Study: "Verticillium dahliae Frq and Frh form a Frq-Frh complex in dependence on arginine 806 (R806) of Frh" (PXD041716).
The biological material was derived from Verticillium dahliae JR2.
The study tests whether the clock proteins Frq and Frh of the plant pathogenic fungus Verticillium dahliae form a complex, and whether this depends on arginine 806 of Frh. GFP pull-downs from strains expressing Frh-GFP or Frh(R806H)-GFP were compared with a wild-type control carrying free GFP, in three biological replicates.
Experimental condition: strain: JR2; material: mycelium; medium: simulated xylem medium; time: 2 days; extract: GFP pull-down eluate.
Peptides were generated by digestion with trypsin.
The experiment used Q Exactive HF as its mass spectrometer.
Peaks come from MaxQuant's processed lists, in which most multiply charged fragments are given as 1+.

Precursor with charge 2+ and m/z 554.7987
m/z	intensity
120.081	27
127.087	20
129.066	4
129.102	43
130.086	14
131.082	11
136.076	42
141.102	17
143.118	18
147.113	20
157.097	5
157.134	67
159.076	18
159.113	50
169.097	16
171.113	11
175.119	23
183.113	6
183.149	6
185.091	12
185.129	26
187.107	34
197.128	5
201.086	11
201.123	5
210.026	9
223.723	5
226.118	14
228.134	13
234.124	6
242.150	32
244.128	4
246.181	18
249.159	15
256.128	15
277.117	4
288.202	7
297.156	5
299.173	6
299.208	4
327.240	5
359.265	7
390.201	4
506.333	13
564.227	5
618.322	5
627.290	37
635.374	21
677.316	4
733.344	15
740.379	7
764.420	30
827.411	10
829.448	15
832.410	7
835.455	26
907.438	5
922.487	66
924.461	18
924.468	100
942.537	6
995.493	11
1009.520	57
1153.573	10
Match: VSSAEEFIVK
Certainty: 0.99
Formula: C50H81N11O17
Mass error: +1.5 ppm
Cleavages seen: 9 of 9
Precursor neutral mass: 1107.583 Da
Order not shown by the fragments: none
Identified fragments: 922.487 (y8+); 1009.520 (y9+); 159.113 (a2+); 129.102 (y1-H2O+); 187.107 (b2+); 764.420 (y6+); 120.081 (imm F); 835.455 (y7+); 635.374 (y5+); 147.113 (y1+); 246.181 (y2+); 169.097 (b2-H2O+); 256.128 (b3-H2O+); 130.086 (y1-NH3+); 506.333 (y4+); 359.265 (y3+); 390.201 (int EFI)